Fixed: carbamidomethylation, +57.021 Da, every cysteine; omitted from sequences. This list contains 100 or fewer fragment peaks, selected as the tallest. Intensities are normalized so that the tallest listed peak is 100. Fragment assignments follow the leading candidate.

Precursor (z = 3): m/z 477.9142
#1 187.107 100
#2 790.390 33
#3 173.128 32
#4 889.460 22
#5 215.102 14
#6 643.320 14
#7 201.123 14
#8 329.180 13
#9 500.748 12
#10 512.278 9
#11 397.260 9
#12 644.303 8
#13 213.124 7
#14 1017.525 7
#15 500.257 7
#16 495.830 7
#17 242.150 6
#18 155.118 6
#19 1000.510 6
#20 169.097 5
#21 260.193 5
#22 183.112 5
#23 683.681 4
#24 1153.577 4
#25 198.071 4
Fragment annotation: y2+ 260.193, y3+ 397.260, y4+ 512.278, y5+ 643.320, y6+ 790.390, y7+ 889.460, y8+ 1017.525, b2+ 215.102, y8-NH3+ 1000.510, y8-H2O++ 500.257, y8-NH3++ 500.748, a2+ 187.107, internal SL-CO 173.128, internal SL-H2O 183.112, internal SL 201.123, internal LQ 242.150, internal SLQ 329.180
Best hit: DVSLQVFMDHLK
Conf.: 0.99
Other possibilities: none
Modified residues: none
Formula: C64H102N16O19S
Error: -1.4 ppm
Matched intensity: 87%
Measured neutral mass: 1430.721 Da
Cleavage: one end was not made by the enzyme
Order not shown by the fragments: D1-V2, S3-L4, L11-K12

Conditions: The sample comes from Cricetulus griseus. Conditions of this sample: strain: CHO-K1 (monoclonal antibody producing); material: cells; medium: SFM-II; treatment: 37 °C (no shift). The digesting enzyme was trypsin. MS/MS on Orbitrap Eclipse, fragmentation by HCD.